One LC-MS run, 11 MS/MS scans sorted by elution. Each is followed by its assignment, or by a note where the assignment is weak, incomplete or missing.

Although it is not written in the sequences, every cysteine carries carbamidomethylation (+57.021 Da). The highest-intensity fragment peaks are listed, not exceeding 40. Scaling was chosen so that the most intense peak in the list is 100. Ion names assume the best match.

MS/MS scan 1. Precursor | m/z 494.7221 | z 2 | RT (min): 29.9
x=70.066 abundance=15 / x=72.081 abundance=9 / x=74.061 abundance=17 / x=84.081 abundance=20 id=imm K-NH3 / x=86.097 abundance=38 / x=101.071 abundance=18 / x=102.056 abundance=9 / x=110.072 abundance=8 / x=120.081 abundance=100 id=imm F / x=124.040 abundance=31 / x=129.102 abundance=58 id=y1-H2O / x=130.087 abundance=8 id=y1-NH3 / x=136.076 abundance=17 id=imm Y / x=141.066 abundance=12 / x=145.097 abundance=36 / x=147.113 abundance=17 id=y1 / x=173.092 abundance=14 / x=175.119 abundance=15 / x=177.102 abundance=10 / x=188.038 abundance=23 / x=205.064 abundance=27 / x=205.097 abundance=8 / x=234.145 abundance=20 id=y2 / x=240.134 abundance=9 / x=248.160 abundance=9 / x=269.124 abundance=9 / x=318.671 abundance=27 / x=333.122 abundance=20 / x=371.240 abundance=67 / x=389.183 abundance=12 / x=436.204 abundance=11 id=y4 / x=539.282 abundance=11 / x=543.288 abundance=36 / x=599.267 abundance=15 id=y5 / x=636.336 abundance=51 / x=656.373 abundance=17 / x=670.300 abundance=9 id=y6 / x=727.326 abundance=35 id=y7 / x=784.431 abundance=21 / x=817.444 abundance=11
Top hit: GGFGAYSDSK, 99%
Mods: none; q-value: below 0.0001

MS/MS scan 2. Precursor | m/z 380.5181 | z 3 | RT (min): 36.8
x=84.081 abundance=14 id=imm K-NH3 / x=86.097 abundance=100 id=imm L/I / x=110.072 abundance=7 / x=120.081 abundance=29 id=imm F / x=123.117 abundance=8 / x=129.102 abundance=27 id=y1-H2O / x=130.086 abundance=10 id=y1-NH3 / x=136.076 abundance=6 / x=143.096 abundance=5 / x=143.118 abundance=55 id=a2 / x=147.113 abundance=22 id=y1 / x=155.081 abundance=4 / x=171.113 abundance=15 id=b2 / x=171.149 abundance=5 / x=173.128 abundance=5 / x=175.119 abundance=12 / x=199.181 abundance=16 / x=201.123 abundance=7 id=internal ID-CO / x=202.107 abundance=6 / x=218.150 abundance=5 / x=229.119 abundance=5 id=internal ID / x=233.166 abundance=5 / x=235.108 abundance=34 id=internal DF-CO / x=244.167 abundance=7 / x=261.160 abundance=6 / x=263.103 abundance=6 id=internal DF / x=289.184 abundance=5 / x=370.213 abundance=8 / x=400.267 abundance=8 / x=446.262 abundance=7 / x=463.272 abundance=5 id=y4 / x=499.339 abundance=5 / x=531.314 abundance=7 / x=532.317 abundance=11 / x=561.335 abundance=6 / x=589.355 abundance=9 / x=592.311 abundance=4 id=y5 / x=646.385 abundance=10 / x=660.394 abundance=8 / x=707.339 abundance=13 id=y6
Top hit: GIDFDEGMKK, 99%
Mods: none; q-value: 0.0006

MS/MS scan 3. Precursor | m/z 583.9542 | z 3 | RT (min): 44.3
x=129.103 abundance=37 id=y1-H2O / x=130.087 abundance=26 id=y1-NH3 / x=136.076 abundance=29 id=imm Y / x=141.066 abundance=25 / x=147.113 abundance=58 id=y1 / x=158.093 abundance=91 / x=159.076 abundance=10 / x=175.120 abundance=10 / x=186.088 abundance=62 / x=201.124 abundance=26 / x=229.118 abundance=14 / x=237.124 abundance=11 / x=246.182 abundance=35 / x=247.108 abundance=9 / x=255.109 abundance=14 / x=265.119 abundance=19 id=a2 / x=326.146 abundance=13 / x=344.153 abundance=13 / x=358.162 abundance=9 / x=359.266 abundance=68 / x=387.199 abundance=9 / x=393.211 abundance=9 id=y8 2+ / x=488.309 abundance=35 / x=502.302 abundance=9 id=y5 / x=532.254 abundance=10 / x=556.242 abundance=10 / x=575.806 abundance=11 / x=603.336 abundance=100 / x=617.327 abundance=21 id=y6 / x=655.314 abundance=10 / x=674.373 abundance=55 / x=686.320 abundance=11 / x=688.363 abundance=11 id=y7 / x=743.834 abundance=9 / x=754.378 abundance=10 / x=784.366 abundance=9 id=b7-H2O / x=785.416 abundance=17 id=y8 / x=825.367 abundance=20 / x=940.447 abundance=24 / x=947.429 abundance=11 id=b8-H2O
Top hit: EYITTHGYPADGANLK, 90%
Mods: none; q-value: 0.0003
Likely also present: VEDAVVMYDK (2+, m/z 584.78): 229.12 b2 | 556.24 y4 | 655.31 y5 | 754.38 y6 | 940.45 y8

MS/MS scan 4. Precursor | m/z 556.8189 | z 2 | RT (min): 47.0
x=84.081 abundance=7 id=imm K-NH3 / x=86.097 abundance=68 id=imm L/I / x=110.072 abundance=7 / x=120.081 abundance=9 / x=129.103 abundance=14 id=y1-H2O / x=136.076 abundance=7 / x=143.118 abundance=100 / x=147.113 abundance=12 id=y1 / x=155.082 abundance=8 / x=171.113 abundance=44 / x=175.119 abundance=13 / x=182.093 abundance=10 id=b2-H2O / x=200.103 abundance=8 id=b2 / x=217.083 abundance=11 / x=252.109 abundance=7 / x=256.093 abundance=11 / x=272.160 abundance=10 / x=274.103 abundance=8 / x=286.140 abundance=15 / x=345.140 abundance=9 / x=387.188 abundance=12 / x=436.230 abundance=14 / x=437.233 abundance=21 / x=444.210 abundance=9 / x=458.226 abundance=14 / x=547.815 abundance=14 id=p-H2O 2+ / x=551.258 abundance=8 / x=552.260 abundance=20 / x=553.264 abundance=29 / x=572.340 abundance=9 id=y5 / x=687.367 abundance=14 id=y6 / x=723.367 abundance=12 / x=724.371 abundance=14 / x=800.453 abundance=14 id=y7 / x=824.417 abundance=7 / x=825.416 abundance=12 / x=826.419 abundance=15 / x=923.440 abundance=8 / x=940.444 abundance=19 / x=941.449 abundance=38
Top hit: QAILDNPTLK, 99%
Mods: none; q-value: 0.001

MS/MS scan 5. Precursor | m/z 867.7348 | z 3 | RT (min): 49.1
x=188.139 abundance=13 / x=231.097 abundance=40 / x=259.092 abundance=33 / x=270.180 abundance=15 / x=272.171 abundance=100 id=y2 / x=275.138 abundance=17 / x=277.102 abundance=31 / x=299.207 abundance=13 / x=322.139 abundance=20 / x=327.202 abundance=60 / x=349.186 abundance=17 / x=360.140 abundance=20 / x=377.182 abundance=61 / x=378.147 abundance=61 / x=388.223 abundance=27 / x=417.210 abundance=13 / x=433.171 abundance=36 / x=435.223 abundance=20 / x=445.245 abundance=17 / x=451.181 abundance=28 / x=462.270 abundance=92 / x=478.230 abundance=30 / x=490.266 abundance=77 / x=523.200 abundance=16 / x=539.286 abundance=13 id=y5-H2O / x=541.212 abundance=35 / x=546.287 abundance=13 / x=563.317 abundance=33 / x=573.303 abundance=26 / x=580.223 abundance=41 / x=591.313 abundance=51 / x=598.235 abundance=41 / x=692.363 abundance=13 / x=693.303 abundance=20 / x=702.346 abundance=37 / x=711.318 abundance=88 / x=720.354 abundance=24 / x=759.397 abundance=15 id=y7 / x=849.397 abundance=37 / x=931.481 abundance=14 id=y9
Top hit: AAADAASPETAAPDTGDSATATTAVDPR, 60%

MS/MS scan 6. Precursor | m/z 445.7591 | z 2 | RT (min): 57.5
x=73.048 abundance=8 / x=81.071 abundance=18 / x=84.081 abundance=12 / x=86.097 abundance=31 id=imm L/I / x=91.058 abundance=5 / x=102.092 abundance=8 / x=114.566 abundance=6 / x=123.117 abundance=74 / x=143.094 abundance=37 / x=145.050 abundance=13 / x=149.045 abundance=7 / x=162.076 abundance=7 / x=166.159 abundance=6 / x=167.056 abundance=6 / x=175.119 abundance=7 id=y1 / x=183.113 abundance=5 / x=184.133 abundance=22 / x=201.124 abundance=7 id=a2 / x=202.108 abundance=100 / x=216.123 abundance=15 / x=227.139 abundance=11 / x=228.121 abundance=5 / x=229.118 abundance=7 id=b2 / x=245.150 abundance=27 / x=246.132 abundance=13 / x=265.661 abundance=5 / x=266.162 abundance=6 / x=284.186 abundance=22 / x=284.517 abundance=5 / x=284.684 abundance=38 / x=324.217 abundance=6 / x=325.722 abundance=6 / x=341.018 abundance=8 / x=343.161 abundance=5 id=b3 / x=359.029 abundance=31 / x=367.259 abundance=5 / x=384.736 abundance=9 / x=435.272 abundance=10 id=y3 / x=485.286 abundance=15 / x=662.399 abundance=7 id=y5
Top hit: LDNIIFR, 45% or LDNILFR, 45%

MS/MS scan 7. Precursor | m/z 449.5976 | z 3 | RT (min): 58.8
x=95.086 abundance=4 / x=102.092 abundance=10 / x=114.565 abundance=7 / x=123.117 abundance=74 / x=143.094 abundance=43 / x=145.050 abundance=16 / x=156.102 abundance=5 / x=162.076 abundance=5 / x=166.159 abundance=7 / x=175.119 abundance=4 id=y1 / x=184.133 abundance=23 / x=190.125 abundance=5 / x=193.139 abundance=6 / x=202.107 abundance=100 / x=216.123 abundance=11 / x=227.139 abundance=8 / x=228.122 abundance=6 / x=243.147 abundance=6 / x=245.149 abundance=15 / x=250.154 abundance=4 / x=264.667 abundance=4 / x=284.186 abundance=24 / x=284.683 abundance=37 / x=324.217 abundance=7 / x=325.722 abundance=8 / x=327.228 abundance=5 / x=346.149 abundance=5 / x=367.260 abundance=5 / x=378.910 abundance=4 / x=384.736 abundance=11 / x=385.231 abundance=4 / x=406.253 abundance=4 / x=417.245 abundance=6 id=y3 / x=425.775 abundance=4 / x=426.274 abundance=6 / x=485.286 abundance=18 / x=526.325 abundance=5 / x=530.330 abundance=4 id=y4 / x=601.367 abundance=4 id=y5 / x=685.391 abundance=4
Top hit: KAFATGVAALLER, 90%
Mods: none; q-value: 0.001

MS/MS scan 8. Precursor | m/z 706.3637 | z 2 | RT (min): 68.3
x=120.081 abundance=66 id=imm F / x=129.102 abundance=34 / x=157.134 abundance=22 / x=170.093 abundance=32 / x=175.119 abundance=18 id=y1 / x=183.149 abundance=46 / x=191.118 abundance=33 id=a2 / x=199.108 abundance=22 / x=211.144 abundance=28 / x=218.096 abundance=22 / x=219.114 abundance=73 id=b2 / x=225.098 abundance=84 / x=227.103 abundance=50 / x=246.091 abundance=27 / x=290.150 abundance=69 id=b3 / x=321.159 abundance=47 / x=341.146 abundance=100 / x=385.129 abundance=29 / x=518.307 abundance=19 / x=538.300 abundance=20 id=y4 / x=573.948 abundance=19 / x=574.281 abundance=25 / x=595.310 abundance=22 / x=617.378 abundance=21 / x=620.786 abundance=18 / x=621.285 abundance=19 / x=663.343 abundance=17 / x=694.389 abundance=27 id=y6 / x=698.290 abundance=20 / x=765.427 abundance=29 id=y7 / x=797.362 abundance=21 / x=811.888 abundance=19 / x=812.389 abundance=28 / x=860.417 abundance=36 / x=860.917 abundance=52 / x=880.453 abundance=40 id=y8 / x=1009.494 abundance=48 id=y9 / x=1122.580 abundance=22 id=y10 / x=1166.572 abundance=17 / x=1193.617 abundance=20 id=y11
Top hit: FAALEDAGVYISR, 99%
Mods: none; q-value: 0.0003

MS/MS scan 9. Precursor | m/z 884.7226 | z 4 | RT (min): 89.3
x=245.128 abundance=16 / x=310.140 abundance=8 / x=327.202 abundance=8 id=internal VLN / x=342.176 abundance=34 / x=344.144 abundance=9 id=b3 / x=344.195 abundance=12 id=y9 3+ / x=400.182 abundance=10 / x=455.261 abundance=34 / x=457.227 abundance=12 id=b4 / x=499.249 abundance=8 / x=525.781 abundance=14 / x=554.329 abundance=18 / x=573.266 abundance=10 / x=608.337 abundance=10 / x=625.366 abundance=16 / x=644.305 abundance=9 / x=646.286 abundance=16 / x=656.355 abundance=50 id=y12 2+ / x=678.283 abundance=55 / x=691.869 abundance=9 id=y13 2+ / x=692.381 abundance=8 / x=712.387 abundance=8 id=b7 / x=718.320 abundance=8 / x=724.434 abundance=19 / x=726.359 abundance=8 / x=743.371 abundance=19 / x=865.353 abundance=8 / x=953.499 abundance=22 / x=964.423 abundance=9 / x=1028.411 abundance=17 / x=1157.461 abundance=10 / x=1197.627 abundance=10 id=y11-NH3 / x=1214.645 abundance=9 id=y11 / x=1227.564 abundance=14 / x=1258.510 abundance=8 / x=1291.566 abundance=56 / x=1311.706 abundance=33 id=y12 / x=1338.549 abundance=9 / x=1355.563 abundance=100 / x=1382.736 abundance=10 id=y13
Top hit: VDELVGVLNASNITSNTEVVVAPPSVYLHGVSQK, 60%
Likely also present: NINIVAVNDPFVPTEYM(ox)NYM(ox)FK (3+, m/z 884.42): 342.18 b3 | 455.26 b4 | 554.33 b5 | 625.37 b6 | 718.32 y5 | 724.43 b7 | 865.35 y6 | 953.50 b9 | 1028.41 y7 | 1157.46 y8 | 1258.51 y9 | 1355.56 y10

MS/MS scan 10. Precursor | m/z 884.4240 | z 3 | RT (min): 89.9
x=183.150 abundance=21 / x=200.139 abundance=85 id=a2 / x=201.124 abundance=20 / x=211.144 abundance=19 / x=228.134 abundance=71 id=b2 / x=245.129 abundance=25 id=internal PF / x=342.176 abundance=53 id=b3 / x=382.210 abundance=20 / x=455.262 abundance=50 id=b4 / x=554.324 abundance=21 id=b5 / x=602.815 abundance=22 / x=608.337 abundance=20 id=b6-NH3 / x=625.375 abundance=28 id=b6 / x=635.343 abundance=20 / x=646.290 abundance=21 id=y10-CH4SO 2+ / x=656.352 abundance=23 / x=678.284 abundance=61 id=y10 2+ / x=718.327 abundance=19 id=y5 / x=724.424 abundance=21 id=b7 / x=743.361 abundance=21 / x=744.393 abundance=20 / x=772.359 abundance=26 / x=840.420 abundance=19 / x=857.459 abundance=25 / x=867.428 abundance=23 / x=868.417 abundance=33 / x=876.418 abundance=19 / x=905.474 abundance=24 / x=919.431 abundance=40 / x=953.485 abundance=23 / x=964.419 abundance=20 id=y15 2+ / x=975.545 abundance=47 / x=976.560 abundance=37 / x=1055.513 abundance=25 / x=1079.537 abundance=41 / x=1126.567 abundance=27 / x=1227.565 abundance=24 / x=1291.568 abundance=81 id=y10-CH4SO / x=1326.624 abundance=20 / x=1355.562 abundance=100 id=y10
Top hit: NINIVAVNDPFVPTEYM(ox)NYM(ox)FK, 90%
Mods: oxidation on M17 and oxidation on M20; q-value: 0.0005

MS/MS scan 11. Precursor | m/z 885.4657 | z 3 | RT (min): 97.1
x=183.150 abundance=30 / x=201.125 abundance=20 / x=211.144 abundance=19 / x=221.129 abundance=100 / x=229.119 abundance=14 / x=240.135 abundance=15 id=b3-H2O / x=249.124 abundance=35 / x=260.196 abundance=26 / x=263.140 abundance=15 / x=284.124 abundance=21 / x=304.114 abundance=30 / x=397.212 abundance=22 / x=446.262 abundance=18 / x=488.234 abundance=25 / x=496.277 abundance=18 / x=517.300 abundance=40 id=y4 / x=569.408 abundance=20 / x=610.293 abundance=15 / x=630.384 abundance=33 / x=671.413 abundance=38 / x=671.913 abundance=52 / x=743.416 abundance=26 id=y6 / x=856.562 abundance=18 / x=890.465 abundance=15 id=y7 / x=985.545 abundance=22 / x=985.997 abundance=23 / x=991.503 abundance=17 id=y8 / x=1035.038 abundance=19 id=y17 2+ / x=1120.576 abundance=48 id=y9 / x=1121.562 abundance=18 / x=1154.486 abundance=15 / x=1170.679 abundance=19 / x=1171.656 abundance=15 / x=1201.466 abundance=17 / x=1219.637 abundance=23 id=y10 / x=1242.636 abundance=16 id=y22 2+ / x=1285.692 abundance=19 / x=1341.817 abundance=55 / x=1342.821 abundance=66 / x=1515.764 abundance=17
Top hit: VASGTGLVNVYNFLVETFPERVDK, 90%
Mods: none; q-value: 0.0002

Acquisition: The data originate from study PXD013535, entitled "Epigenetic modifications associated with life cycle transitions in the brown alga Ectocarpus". Source species: Ectocarpus siliculosus. The protease used was trypsin. The measurements used Q Exactive HF-X as the mass spectrometer and HCD for fragmentation.